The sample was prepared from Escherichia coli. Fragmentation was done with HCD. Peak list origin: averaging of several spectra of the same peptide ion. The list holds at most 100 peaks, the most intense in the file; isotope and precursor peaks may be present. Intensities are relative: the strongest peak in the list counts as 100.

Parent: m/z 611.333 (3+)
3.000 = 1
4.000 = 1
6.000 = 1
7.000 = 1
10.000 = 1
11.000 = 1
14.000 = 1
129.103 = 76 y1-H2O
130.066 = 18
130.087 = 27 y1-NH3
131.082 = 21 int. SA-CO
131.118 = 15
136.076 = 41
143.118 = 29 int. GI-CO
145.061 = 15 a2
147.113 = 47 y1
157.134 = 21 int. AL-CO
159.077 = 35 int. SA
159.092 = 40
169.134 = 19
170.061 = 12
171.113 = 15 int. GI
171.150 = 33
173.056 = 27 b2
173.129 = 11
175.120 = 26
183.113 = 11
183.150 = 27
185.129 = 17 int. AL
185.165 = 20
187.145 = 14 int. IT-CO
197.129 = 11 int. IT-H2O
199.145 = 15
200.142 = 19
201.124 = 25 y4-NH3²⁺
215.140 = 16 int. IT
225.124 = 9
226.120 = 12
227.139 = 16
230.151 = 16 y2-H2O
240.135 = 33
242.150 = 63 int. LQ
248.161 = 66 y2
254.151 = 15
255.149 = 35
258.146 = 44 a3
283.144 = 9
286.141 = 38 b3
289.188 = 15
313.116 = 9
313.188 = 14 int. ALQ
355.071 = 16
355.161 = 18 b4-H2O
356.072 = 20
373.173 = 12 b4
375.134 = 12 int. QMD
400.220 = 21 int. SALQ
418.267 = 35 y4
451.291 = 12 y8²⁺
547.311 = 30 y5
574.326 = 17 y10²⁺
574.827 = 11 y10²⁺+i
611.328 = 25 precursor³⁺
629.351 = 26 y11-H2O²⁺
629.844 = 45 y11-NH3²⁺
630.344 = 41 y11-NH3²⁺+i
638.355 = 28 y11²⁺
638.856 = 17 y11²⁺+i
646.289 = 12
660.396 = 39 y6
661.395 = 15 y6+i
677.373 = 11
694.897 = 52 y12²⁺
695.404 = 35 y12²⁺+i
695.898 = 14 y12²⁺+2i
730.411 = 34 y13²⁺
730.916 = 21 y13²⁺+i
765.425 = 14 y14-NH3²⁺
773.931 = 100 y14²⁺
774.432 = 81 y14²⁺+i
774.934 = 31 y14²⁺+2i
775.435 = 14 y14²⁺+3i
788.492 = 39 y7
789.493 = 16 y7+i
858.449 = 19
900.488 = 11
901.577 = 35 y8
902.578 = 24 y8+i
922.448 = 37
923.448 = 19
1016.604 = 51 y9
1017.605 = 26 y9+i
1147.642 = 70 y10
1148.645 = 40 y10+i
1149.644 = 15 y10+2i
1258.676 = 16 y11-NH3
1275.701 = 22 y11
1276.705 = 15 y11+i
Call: DGISALQMDIKIEGITK (prob. 99%)
PTMs: none
Intensity explained: 75%
From protein: Polyribonucleotide nucleotidyltransferase (pnp, P05055)
Location: 500-516
Organism: Escherichia coli